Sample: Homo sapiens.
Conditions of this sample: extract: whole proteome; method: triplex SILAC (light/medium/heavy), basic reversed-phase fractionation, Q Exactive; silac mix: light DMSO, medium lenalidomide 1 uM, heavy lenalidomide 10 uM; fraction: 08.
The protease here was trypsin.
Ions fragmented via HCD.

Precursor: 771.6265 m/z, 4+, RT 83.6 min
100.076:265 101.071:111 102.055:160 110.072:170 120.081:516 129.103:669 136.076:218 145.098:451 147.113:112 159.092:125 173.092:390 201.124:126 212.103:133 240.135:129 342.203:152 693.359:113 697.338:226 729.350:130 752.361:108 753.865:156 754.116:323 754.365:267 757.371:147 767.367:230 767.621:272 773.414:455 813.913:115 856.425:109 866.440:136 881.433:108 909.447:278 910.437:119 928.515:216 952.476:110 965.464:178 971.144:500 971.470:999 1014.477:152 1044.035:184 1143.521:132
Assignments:
y1+ +K 147.113
y6+ 697.338
y9+ +SMV 1014.477
y10+ +E 1143.521
y13++ +EKI 757.371
y14++ +L 813.913
y26++++ 753.865
b2+ +AT 173.092
y1-H2O+ 129.103
b3-H2O+ 212.103
a2+ 145.098
parent-NH3++++ 767.367
imm(Q) 101.071
imm(E) 102.055
imm(H) 110.072
y26++++ isotope 754.116
y26++++ 2nd isotope 754.365
parent-NH3++++ isotope 767.621
Peptide call: ATGEEEQRQADELLEKIESMVHQNGNK
Confidence in the match: good, 90%
Chemical formula: C126H207N39O49S; Explained intensity: 44%; Protein: GTPase IMAP family member 8 (GIMAP8, Q8ND71); Location: 403-429